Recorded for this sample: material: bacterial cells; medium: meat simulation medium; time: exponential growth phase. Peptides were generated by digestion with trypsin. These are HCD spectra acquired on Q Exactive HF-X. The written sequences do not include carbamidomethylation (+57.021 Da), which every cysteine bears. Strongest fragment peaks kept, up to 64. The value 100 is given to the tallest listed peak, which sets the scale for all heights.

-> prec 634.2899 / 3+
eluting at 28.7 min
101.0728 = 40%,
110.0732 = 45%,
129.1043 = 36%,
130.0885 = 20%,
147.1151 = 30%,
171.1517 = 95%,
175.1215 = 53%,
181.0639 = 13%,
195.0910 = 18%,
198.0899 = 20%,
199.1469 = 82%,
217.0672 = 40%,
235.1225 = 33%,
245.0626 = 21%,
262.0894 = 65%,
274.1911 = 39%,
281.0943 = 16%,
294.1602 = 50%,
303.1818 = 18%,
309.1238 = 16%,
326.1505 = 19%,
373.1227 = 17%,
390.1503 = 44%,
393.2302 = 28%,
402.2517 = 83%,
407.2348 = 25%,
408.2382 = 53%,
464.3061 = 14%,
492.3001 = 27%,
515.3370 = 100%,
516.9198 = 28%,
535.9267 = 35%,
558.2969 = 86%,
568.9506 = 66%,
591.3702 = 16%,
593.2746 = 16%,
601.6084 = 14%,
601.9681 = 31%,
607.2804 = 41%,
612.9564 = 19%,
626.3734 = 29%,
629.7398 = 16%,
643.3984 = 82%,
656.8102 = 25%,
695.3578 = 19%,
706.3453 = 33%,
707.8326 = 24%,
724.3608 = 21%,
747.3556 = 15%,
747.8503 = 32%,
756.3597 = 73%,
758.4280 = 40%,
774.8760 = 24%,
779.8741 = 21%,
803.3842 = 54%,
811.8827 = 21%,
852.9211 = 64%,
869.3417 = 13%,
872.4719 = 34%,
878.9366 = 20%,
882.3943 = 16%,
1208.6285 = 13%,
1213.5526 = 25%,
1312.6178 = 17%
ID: M(+15.99)NQPHEEM(+15.99)NDQLQVR
Confidence: high
Lower-ranked matches: none
Modified residues: oxidation on M1 and oxidation on M8; Theoretical neutral mass: 1899.8203 Da; Backbone bonds with an ion: 10 of 14; Source protein: Lysine--tRNA ligase (lysS, A0A291BXU3); Precursor neutral mass: 1899.848 Da
Annotated peaks: y1 (175.1215) | y2 (274.1911) | y3 (402.2517) | y4 (515.3370) | y5 (643.3984) | y6 (758.4280) | y7 (872.4719) | y11²⁺ (707.8326) | y12²⁺ (756.3597) | b2 (262.0894) | b3 (390.1503) | b10²⁺ (629.7398) | y5-NH3 (626.3734) | y12-CH4SO²⁺ (724.3608) | y12-H2O²⁺ (747.3556) | y12-NH3²⁺ (747.8503) | y13-NH3²⁺ (811.8827) | b2-CH4SO (198.0899) | b2-NH3 (245.0626) | b3-CH4SO (326.1505) | b3-NH3 (373.1227) | parent-CH4SO³⁺ (612.9564) | imm. Q (101.0728) | imm. H (110.0732)
Looks chimeric with: VVVGHVVTCEQHPNAEK, charge 3, m/z 635.00; its peaks: y1 (147.1151) | b2 (199.1469) | b5 (492.3001) | y5 (558.2969) | b6 (591.3702) | y6 (695.3578) | b11 (1208.6285) | y11 (1312.6178)